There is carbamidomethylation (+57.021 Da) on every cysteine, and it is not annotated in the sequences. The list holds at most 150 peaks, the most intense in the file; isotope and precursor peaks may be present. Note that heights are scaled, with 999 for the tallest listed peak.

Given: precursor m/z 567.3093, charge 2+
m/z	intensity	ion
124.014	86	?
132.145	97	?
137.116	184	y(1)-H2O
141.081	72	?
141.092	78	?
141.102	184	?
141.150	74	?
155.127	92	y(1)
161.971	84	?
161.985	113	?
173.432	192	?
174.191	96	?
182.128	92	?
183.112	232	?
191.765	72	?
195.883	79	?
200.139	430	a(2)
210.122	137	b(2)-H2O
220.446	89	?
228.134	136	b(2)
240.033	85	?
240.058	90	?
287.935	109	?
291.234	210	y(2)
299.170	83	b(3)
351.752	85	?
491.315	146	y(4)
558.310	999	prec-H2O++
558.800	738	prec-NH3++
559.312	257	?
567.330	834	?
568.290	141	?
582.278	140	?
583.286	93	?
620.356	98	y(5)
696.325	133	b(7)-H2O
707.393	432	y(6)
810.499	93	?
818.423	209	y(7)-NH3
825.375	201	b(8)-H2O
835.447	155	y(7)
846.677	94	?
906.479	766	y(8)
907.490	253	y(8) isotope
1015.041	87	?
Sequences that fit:
* QVAQSEAEK[Label:13C(6)15N(2)]K[Label:13C(6)15N(2)] (confidence 0.99)
Monoisotopic mass: 1132.6059 Da; Error: -1.6 ppm; Matched intensity: 59%; Backbone bonds with an ion: 7 of 9; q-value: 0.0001; Observed mass: 1132.604 Da; Order not fixed by the main ion series: Q1-V2, A7-E8

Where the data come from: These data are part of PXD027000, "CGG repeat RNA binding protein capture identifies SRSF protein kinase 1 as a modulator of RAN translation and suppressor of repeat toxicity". The sample is from Homo sapiens. The sample: strain: HEK293T; material: cells; extract: FLAG pull-down of PP7-tagged RNA. Proteins were proteolysed with trypsin. The peptide ions were fragmented by HCD; the mass spectrometer was Orbitrap Fusion.